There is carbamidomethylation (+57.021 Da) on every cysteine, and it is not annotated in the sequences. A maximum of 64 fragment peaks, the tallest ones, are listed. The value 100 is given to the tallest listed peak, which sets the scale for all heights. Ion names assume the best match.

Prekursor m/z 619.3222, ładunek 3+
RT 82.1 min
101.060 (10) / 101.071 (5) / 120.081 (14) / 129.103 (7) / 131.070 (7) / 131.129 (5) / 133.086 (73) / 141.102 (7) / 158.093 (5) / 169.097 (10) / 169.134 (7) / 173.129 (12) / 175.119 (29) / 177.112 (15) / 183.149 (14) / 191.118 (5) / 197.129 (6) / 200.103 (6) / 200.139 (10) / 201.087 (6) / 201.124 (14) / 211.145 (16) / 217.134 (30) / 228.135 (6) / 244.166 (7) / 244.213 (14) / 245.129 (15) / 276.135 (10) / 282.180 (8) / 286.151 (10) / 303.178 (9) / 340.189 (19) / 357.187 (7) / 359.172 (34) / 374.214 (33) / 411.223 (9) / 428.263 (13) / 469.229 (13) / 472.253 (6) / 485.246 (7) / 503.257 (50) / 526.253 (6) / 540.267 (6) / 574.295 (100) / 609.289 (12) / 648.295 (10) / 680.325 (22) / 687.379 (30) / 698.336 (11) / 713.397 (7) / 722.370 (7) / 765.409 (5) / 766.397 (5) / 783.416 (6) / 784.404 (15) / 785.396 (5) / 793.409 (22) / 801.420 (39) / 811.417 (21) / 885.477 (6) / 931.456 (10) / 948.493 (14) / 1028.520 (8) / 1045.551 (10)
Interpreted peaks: y1 +R = 175.119, y2 +Q = 303.178, y3 +A = 374.214, y4 +E = 503.257, y5 +A = 574.295, y6 +L = 687.379, y7 +N = 801.420, y8 +F = 948.493, y9 +P = 1045.551, b2 +AP = 169.097, b3 +L = 282.180, b4 +E = 411.223, b5 +E = 540.267, b7 +GT = 698.336, b8 +L = 811.417, y1-NH3 = 158.093, y2-NH3 = 286.151, y3-NH3 = 357.187, y4-H2O = 485.246, y7-H2O = 783.416, y8-NH3 = 931.456, y9-NH3 = 1028.520, b7-H2O = 680.325, b8-H2O = 793.409, a2 = 141.102, int. PL-CO = 183.149, int. AQ = 200.103, int. NL-CO = 200.139, int. AE = 201.087, int. PL = 211.145, int. PF-CO = 217.134, int. NL = 228.135, int. PF = 245.129, int. PLE = 340.189, int. PFN = 359.172, int. PLEE = 469.229, int. LPFN = 472.253, int. PLEEG = 526.253, immonium Q = 101.071, immonium F = 120.081
Peptide candidates: {"APLEEGTLPFNLAEAQR": 0.99}
Formula: C82H130N22O27 | Monoisotopic mass: 1854.9476 Da | Precursor mass error: -1.5 ppm | Share of listed intensity explained: 71% | Protein match: Electrogenic aspartate/glutamate antiporter SLC25A13, mitochondrial (SLC25A13, Q9UJS0) | Protein's organism: Homo sapiens

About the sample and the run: Organism: Homo sapiens. Which fragmentation method? HCD.